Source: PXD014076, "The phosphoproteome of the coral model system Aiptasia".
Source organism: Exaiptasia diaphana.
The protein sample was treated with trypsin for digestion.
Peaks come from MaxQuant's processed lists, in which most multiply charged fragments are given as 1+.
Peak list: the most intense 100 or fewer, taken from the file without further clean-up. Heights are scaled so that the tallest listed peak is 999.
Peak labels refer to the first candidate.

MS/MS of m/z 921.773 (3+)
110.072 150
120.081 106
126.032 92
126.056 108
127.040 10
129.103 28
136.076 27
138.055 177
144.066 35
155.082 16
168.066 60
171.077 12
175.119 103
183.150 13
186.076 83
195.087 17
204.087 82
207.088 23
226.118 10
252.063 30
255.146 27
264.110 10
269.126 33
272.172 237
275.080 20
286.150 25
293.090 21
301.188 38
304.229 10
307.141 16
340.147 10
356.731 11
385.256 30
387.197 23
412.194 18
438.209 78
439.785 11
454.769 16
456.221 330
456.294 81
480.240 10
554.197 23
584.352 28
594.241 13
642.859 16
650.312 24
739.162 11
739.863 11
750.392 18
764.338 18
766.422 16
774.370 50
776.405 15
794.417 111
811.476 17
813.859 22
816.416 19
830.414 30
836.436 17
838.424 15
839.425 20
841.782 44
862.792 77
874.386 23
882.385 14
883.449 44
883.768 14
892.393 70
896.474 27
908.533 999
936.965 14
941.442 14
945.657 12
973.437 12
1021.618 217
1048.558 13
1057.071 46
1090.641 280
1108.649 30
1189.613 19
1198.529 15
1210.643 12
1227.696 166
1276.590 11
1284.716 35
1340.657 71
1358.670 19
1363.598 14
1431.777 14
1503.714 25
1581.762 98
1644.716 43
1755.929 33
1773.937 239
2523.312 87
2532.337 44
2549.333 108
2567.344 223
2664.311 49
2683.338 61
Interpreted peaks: 908.533: y8; 456.221: b4-H3PO4; 1090.641: y10-H3PO4; 1773.937: y17-H3PO4; 272.172: y2; 1021.618: y9; 1227.696: y11-H3PO4; 110.072: immonium H; 794.417: b8-H3PO4; 120.081: immonium F; 175.119: y1; 456.294: y4; 1340.657: b14-H3PO4; 892.393: b8; 1644.716: b16-H3PO4; 1284.716: y12-H3PO4; 269.126: b2-NH3; 385.256: y3; 584.352: y5; 255.146: y2-NH3; 286.150: b2; 874.386: b8-H2O; 554.197: b4; 387.197: b3; 764.338: b6; 195.087: int GH; 811.476: y7; 155.082: int PG; 454.769: y8++; 642.859: y12-H3PO4++; 1431.777: y13-H3PO4; 1363.598: b13-H2O; 226.118: int GAP
Peptide call: ERTS[Phospho]PLGAPGSTFGHS[Phospho]LPNLQAIPR [98%]
Chemical formula: C114H185N35O41P2 | Theoretical neutral mass: 2762.2942 Da | Intensity explained: 59% | Precursor neutral mass: 2762.297 Da